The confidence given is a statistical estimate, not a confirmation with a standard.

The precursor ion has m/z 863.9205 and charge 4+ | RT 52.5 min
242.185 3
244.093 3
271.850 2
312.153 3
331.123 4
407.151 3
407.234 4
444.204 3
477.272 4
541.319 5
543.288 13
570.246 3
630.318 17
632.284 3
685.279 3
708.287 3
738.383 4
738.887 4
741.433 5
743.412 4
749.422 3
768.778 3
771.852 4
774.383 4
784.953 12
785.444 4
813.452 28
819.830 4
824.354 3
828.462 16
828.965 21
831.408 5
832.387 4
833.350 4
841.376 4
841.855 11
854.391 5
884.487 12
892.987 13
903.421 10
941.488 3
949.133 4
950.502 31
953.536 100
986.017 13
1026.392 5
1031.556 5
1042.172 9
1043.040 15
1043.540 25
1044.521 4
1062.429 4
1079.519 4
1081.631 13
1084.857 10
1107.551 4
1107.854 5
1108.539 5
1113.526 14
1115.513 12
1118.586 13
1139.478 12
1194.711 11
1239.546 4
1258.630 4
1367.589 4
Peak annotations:
LK internal	242.185
EN internal	244.093
b3-H2O	312.153
SEN internal	331.123
ENY internal	407.151
b4	444.204
y9^2	477.272
y10^2	541.319
y5	543.288
b10^2	570.246
y6	630.318
y14^2	741.433
y15^2	784.953
y16^2	828.462
y16^2+i	828.965
y17^2	892.987
y18-H2O^2	941.488
y27^3	949.133
y18^2	950.502
y9	953.536
y19^2	986.017
y20^2	1043.040
y20^2+i	1043.540
y10	1081.631
y21^2	1107.551
y31^3	1113.526
b10	1139.478
y11	1194.711
b12	1367.589
Shortlist: {"ISENYSDKSDVENADESSSSILKPLISPAAER picked at isotope +1": "70%", "ISENYSDKSDVEN(deam)ADESSSSILKPLISPAAER": "20%"}
The 1 Da shift has two readings: isotope or deamidation.
From protein: Electrogenic sodium bicarbonate cotransporter 1 (Slc4a4, O88343) | Protein's organism: Mus musculus

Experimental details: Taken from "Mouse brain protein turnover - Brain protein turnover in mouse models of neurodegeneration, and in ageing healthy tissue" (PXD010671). The sample was prepared from Mus musculus. Mice fed 13C6-lysine diet for 6-8 days; tissue fractionated, proteins detergent-extracted, SDS-PAGE, 16 gel slices in-gel trypsin digested; nanoLC C18 120 min gradient, Q Exactive Plus DDA HCD; SILAM turnover and label-free quantification in MaxQuant. The proteins were cleaved with trypsin. The data were collected using HCD fragmentation.